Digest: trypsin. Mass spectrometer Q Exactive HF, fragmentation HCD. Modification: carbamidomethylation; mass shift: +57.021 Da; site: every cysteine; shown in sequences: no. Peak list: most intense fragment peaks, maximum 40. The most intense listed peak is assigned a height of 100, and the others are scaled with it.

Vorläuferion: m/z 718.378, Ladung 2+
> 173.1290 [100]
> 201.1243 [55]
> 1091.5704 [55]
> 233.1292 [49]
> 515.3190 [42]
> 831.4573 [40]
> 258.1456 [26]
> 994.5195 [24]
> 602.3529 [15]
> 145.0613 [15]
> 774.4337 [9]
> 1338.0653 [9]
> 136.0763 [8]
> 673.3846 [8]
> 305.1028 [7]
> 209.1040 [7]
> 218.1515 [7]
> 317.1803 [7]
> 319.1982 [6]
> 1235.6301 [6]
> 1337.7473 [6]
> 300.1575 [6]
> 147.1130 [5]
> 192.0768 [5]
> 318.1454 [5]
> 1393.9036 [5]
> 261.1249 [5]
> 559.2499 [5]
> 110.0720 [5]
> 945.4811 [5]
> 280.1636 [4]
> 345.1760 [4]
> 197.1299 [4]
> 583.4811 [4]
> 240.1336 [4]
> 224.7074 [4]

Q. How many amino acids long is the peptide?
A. Residues: 15.

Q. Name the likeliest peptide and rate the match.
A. SLGSPYGTASPVTAK [99%]

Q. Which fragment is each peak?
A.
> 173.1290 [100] [a2]
> 201.1243 [55] [b2]
> 1091.5704 [55] [y11]
> 233.1292 [49] [internal PY-CO]
> 515.3190 [42] [y5]
> 831.4573 [40] [y9]
> 258.1456 [26] [b3]
> 994.5195 [24] [y10]
> 602.3529 [15] [y6]
> 145.0613 [15] [internal GS]
> 774.4337 [9] [y8]
> 1338.0653 [9] [unknown]
> 136.0763 [8] [immonium Y]
> 673.3846 [8] [y7]
> 305.1028 [7] [unknown]
> 209.1040 [7] [unknown]
> 218.1515 [7] [y2]
> 317.1803 [7] [a4]
> 319.1982 [6] [y3]
> 1235.6301 [6] [y13]
> 1337.7473 [6] [unknown]
> 300.1575 [6] [unknown]
> 147.1130 [5] [y1]
> 192.0768 [5] [unknown]
> 318.1454 [5] [internal PYG]
> 1393.9036 [5] [unknown]
> 261.1249 [5] [internal PY]
> 559.2499 [5] [unknown]
> 110.0720 [5] [unknown]
> 945.4811 [5] [unknown]
> 280.1636 [4] [unknown]
> 345.1760 [4] [b4]
> 197.1299 [4] [internal PV]
> 583.4811 [4] [unknown]
> 240.1336 [4] [b3-H2O]
> 224.7074 [4] [unknown]

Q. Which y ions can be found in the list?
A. y1, y2, y3, y5, y6, y7, y8, y9, y10, y11 and y13.

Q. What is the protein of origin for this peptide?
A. AB hydrolase-1 domain-containing protein (SMACR_07068, A0A8S8ZA59), residues 110 to 124.

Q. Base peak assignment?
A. Assignment for m/z 173.1290: a2, i.e. the first 2 residues (SL), charge 1+, minus CO.

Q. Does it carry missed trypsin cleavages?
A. No.